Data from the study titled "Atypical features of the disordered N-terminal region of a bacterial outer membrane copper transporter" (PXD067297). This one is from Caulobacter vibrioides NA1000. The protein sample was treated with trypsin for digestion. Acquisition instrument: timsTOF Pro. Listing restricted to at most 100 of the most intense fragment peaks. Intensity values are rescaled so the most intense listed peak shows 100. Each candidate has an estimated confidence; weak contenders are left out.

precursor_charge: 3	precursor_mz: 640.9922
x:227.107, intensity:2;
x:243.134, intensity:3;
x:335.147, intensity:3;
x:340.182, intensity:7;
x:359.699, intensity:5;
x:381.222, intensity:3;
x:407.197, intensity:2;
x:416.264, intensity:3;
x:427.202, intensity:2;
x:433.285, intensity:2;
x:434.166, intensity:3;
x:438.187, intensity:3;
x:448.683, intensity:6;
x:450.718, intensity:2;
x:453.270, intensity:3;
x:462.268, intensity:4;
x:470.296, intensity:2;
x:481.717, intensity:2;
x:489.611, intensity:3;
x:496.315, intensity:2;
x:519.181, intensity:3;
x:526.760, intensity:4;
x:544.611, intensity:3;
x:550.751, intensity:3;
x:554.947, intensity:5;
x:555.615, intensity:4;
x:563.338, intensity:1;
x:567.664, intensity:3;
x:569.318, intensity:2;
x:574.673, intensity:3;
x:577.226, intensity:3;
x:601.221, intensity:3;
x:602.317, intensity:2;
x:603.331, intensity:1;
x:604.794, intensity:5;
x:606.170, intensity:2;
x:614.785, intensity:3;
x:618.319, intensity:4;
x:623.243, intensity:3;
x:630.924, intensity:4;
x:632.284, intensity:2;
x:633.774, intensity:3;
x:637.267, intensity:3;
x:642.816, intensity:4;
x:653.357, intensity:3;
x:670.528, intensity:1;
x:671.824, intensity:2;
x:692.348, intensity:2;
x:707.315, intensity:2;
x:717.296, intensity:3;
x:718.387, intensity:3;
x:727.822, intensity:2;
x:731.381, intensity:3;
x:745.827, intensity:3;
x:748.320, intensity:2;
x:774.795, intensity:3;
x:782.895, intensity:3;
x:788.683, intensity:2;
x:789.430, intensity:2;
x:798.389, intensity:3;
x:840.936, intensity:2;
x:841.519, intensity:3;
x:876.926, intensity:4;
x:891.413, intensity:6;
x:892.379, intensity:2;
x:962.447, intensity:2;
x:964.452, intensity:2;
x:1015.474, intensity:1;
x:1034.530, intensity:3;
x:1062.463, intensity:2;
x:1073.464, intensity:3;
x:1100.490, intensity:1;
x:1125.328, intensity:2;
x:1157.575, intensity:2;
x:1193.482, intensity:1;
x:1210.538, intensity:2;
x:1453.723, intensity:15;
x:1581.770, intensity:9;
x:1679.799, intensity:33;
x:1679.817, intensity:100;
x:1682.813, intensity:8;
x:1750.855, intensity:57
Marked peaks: y_15 at 1679.817, y_16 at 1750.855, y_13 at 1453.723, y_8 at 891.413, internal EL at 243.134, internal PELI at 453.270, internal PELIQH at 718.387, y_14-H2O(2+) at 782.895, y_4 at 416.264, y_7 at 731.381, y_6 at 602.317, y_9 at 962.447, y_9(2+) at 481.717, y_11-NH3 at 1210.538
Top hit: AVAPELIQHAC(cam)EGEGLAR
Chance of being right: 0.90
Bonds covered: 8 of 17; Protein match: Lipid-A-disaccharide synthase (lpxB, A0A0H3C7X4); Protein positions: 326-343; Protein's organism: Caulobacter vibrioides; Measured neutral mass: 1919.955 Da